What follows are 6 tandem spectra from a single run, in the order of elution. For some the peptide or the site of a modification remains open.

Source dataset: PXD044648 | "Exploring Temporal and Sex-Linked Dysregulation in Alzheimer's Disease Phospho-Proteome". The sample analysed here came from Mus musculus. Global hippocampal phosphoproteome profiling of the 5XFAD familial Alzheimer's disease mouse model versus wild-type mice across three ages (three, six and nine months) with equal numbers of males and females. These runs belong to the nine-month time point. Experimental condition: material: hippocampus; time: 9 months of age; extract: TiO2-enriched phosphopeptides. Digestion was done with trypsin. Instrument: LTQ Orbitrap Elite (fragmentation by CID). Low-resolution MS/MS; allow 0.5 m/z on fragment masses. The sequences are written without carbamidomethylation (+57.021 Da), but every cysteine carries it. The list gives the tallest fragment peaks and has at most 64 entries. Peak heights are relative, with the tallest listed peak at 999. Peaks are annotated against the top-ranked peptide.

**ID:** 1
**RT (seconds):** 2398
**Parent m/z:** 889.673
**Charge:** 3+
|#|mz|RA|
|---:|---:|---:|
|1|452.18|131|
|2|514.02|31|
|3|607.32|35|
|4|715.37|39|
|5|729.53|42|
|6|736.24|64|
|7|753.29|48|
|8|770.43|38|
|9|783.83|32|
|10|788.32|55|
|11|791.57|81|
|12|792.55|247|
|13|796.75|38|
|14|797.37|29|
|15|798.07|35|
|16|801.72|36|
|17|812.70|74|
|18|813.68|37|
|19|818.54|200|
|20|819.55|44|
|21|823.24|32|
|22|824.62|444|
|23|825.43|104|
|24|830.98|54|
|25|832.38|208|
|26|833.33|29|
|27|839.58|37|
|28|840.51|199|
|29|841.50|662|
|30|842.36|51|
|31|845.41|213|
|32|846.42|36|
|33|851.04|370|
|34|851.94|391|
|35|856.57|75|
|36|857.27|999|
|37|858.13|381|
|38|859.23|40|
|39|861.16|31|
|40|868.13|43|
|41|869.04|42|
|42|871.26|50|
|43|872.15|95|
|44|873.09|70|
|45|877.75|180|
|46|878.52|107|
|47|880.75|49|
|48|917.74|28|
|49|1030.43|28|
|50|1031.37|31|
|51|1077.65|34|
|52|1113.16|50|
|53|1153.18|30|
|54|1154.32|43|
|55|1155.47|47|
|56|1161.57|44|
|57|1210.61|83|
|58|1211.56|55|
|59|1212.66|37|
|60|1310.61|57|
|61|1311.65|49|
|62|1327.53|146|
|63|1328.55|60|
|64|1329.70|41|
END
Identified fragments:
607.32: y5
736.24: y6
770.43: b14-H3PO4++
797.37: y12++
832.38: y7-NH3
833.33: y7-NH3 M+1
840.51: b8-H2O
857.27: precursor-H3PO4+++
861.16: b15-H3PO4++
1030.43: y8
1155.47: y19++
1161.57: b20-H3PO4++
1210.61: b20++
Leading candidate: KNDGVKESSES(ph)T(ph)NTT(ph)IEDEDTK
Reliability: 20%
Also possible: KNDGVKESSES(ph)TNT(ph)T(ph)IEDEDTK [15%]; KNDGVKES(ph)SES(ph)TNTT(ph)IEDEDTK [5%]; KNDGVKESS(ph)ES(ph)TNTT(ph)IEDEDTK [5%]

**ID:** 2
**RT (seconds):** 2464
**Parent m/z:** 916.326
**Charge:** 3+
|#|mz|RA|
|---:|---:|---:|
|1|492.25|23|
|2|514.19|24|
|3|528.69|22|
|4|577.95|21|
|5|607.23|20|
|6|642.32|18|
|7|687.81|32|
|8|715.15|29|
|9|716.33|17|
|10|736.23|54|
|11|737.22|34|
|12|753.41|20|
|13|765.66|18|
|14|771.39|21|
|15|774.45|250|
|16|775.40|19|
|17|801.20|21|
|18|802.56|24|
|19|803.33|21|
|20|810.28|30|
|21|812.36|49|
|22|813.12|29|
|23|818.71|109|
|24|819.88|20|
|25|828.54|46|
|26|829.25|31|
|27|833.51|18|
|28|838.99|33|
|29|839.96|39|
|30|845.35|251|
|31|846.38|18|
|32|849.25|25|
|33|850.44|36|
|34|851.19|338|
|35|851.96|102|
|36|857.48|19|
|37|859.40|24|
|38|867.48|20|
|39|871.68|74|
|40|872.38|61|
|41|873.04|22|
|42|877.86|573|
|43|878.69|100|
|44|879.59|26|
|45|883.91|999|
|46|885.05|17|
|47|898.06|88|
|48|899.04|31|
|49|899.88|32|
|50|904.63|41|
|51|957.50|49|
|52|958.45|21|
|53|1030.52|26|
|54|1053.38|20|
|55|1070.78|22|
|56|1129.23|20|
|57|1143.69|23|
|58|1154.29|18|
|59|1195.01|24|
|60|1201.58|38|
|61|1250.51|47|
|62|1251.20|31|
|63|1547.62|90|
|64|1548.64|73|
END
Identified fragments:
492.25: y4
514.19: b5
528.69: b10-H3PO4++
607.23: y5
642.32: b6
736.23: y6
771.39: b7
810.28: b14-H3PO4++
849.25: y7
859.40: b14++
883.91: precursor-H3PO4+++
957.50: b16-H3PO4++
1030.52: y8
1070.78: b17++
1201.58: b20-H3PO4++
1250.51: b20++
Leading candidate: KNDGVKES(ph)SES(ph)T(ph)NTT(ph)IEDEDTK
Reliability: 25%
Also possible: KNDGVKESS(ph)ES(ph)T(ph)NTT(ph)IEDEDTK [15%]; KNDGVKES(ph)SES(ph)TNT(ph)T(ph)IEDEDTK [10%]; KNDGVKES(ph)S(ph)ES(ph)TNTT(ph)IEDEDTK [10%]

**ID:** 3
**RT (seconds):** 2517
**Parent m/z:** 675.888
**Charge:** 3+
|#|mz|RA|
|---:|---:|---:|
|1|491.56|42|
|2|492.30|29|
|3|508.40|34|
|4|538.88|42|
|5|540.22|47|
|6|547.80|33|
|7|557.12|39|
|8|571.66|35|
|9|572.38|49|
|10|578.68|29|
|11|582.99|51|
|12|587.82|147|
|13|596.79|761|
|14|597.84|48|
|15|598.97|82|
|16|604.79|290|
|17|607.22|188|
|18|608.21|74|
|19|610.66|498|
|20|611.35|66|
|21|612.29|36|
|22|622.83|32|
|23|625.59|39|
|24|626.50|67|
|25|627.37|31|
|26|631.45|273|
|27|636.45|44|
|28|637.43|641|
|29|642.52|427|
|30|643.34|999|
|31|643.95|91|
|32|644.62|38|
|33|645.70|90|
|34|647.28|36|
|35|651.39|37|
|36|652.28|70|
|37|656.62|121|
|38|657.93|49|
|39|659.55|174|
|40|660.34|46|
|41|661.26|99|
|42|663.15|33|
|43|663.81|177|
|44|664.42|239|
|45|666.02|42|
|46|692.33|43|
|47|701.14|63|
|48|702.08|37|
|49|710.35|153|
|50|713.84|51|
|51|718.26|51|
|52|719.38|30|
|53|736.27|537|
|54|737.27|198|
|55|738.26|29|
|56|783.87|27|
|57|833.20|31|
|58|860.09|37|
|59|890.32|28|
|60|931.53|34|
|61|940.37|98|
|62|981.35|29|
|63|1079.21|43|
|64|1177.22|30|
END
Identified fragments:
492.30: y4
540.22: b9-H3PO4++
596.79: b10-H3PO4++
607.22: y5
608.21: y5 M+1
643.34: precursor-H3PO4+++
645.70: b10++
661.26: b11-H3PO4++
710.35: b11++
713.84: y11++
736.27: y6
737.27: y6 M+1
1079.21: b9-H3PO4
1177.22: b9
Leading candidate: ESS(ph)ESTNT(ph)T(ph)IEDEDTK
Reliability: 25%
Also possible: ES(ph)SESTNT(ph)T(ph)IEDEDTK [20%]; ES(ph)S(ph)ES(ph)TNTTIEDEDTK [5%]; ESSES(ph)TNT(ph)T(ph)IEDEDTK [5%]

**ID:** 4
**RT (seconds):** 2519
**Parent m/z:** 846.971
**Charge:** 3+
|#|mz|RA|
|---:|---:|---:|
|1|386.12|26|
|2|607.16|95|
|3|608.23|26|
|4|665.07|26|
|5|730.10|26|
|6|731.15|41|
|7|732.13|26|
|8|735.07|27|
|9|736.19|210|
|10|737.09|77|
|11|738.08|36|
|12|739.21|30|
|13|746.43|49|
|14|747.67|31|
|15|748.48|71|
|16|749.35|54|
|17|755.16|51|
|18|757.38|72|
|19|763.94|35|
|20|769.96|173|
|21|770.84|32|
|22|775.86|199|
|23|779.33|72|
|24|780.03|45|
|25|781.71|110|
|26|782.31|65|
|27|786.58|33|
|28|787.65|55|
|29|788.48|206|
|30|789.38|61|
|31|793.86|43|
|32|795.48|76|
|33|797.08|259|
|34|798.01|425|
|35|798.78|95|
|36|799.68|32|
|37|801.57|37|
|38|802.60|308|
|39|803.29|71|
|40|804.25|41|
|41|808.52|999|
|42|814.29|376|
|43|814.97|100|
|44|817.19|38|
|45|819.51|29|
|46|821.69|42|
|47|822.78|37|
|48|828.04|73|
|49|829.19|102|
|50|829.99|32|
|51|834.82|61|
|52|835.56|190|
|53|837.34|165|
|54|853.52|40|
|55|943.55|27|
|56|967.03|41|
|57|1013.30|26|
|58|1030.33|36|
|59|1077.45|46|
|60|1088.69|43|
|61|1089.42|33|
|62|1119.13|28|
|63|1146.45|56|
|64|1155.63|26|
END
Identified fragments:
386.12: b4
607.16: y5
608.23: y5 M+1
736.19: y6
737.09: y6 M+1
788.48: y12-H2O++
797.08: b14-H3PO4++ or y12++
814.29: precursor-H3PO4+++
1030.33: y8
1077.45: y17++
1155.63: y19++
Leading candidate: NDGVKESSES(ph)T(ph)NTT(ph)IEDEDTK
Reliability: 10%
Also possible: NDGVKESS(ph)ES(ph)TNTT(ph)IEDEDTK [10%]; NDGVKES(ph)SES(ph)TNTT(ph)IEDEDTK [10%]; NDGVKES(ph)SEST(ph)NTT(ph)IEDEDTK [5%]

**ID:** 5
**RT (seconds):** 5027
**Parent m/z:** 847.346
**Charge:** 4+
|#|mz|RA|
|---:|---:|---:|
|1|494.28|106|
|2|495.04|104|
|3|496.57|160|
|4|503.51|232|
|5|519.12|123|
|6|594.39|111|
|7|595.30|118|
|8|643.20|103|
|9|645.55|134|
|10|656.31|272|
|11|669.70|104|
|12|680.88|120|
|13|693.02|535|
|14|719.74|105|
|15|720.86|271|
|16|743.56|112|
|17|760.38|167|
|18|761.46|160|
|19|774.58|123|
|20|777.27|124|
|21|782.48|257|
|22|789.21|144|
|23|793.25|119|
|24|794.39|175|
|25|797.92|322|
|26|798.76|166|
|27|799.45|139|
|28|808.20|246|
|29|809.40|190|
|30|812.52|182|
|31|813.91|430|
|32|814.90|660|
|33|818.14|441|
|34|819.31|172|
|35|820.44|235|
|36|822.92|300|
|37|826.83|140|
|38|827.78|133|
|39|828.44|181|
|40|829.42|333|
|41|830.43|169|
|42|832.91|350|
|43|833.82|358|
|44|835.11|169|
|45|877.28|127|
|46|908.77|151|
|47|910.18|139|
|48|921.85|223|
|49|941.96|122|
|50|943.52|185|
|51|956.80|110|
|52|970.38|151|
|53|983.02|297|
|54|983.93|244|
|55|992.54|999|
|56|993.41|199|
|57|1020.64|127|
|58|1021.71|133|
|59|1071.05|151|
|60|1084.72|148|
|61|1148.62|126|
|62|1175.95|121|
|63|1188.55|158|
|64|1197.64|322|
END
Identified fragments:
519.12: y7
643.20: b5
680.88: y18++
693.02: b11-H3PO4++
820.44: b14-H3PO4++
822.92: precursor-H3PO4++++
829.42: b6
830.43: b6 M+1
992.54: b7
993.41: b7 M+1
1021.71: b20-H3PO4++
1188.55: b9
1197.64: y29++
Leading candidate: HFTEQWYPVT(ph)LPTGSGGSGGMGSGGGGGS(ph)GGGSGGK with an M+1 precursor
Reliability: 10%
Also possible: HFTEQWYPVT(ph)LPTGSGGSGGMGSGGGGGSGGGS(ph)GGK with an M+1 precursor [5%]; HFTEQWYPVTLPTGS(ph)GGSGGMGSGGGGGS(ph)GGGSGGK with an M+1 precursor [5%]; HFTEQWYPVTLPT(ph)GSGGSGGMGSGGGGGS(ph)GGGSGGK with an M+1 precursor [5%]

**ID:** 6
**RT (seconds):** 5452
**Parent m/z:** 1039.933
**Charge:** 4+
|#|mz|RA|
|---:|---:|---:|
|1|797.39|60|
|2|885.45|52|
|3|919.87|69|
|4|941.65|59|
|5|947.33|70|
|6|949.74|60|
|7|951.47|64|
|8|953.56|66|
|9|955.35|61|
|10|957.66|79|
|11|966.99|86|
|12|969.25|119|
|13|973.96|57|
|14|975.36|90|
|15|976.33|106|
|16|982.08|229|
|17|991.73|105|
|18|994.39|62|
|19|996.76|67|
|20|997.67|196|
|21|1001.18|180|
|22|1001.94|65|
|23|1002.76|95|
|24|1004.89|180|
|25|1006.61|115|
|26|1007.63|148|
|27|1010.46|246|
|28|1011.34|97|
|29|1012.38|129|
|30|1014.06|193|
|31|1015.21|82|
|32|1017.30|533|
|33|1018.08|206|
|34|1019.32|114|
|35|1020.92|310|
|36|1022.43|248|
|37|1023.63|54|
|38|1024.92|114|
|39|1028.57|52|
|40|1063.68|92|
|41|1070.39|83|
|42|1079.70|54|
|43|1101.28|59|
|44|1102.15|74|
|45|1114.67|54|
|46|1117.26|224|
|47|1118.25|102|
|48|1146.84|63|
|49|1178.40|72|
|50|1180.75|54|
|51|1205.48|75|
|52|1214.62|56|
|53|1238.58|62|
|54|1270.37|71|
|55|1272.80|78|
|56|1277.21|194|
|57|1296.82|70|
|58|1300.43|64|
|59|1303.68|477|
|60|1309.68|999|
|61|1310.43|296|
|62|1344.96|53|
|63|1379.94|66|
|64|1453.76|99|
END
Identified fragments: none
Leading candidate: not identified